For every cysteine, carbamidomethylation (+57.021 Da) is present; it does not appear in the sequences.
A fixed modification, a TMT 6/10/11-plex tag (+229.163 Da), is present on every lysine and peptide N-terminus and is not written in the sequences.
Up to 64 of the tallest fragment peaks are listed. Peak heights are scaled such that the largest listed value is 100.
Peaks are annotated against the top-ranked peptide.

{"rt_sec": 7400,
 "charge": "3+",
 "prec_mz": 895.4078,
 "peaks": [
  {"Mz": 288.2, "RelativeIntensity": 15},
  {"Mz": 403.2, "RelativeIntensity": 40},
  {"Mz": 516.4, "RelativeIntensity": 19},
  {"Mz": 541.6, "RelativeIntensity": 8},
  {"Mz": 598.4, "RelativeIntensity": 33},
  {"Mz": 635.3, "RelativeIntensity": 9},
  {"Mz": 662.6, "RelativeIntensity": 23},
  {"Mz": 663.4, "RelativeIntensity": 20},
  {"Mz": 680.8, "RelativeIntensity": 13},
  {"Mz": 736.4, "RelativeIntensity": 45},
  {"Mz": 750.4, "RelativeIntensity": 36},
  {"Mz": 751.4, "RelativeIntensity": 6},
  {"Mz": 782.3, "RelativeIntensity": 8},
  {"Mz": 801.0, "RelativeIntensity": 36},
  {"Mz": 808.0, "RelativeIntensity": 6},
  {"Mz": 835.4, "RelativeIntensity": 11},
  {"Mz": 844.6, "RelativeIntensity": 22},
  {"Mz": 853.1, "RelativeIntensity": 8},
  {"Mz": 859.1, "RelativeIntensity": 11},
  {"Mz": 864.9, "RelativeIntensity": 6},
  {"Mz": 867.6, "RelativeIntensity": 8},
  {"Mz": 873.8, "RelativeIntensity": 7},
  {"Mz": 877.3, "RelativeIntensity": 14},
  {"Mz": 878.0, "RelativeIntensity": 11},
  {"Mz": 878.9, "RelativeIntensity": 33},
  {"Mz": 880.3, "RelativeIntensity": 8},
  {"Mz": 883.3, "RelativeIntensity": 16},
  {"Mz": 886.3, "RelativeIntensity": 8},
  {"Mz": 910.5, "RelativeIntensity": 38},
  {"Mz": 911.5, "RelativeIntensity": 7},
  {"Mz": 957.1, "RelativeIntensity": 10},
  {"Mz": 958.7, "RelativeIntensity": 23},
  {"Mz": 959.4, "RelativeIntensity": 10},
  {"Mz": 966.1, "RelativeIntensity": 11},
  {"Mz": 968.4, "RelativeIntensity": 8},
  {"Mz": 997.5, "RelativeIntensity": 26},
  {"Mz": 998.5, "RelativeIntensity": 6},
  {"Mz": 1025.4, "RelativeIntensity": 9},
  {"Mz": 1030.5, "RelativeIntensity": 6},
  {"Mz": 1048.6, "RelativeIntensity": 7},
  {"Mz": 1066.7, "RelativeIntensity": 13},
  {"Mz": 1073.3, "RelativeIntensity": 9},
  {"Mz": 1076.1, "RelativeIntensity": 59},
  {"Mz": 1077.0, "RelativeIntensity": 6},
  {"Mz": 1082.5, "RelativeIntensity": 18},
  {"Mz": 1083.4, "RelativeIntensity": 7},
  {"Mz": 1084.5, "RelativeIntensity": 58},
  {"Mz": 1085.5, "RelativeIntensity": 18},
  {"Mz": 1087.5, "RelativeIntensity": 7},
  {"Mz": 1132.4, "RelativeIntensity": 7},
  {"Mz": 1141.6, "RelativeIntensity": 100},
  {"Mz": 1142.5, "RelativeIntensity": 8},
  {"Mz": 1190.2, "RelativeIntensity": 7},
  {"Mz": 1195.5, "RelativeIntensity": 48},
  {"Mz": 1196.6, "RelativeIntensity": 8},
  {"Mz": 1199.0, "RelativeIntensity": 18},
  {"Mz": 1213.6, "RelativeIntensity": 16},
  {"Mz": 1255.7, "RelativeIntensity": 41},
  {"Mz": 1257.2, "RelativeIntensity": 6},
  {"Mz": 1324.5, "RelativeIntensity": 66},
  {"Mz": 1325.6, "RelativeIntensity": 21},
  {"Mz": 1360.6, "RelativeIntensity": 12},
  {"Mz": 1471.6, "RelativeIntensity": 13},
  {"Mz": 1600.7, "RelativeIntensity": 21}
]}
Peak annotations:
* 288.2 = y2
* 403.2 = y3
* 516.4 = y4
* 663.4 = y5
* 997.5 = y8
* 1084.5 = y9
* 1213.6 = y10
* 1360.6 = y11
* 680.8 = y11(2+)
* 635.3 = b3
* 1082.5 = b7
* 1195.5 = b8
* 1324.5 = b9
* 1471.6 = b10
* 736.4 = b10(2+)
* 1600.7 = b11
* 801.0 = b11(2+)
* 844.6 = b12(2+)
* 1141.6 = b17(2+)
* 1199.0 = b18(2+)
* 1255.7 = b19(2+)
* 835.4 = b12-H2O(2+)
* 1076.1 = b16-H2O(2+)
* 1132.4 = b17-H2O(2+)
* 1190.2 = b18-H2O(2+)
* 598.4 = b8(2+) or y10-H2O(2+)
* 750.4 = y6 or b4
* 878.9 = b13-H2O(2+) or y15-H2O(2+)
* 910.5 = y7 or b5
* 968.4 = y16(2+) or b14(2+)
* 1025.4 = b6 or y17(2+)
* 998.5 = y8 13C
* 1083.4 = b7 13C
* 1085.5 = y9 13C
* 1196.6 = b8 13C
* 1325.6 = b9 13C
Assignment: IYEDCDGLEFESSCSFIDLR, 0.99
PTMs: only the fixed ones; Molecular formula: C113[13C]4H175N26[15N]O41S2; Precursor error: +1.2 ppm; Bond coverage: 12 of 19; Taxon: Homo sapiens; Neutral mass: 2683.202 Da; Residues the ladder does not order: I1-E3, D4-G7, S13-S15

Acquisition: Source organism: Homo sapiens. Sample conditions: fraction: 17. The enzyme used for digestion was trypsin. For these measurements the instrument was Orbitrap Fusion Lumos and fragmentation was done by CID. The fragment scans are low resolution (about ±0.5 m/z).